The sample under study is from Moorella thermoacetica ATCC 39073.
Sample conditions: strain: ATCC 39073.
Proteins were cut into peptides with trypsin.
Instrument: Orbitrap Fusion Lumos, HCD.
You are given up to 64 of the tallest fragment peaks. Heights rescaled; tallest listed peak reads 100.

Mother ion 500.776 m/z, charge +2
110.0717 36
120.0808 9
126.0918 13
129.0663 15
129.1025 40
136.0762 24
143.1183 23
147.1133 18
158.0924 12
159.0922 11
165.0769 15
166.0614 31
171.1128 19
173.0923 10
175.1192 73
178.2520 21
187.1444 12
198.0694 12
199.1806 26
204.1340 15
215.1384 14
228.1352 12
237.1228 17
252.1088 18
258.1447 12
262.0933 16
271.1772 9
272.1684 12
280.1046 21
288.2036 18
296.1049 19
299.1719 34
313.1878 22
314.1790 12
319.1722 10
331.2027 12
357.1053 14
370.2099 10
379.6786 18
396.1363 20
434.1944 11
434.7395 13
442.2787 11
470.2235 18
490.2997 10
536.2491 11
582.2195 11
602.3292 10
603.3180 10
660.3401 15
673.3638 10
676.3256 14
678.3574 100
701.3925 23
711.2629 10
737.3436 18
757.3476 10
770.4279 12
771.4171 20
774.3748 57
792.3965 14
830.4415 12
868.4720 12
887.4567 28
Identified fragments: 175.1192 y1, 288.2036 y2, 774.3748 y6, 887.4567 y7, 158.0924 y1-NH3, 271.1772 y2-NH3, 757.3476 y6-NH3, 199.1806 a2
Best candidate: ILNNEEIR - secure, 99%
Mods: none; Monoisotopic mass: 999.5349 Da; Backbone bonds with an ion: 4 of 7; Neutral mass: 999.537 Da; Residues the ladder does not order: N3-E6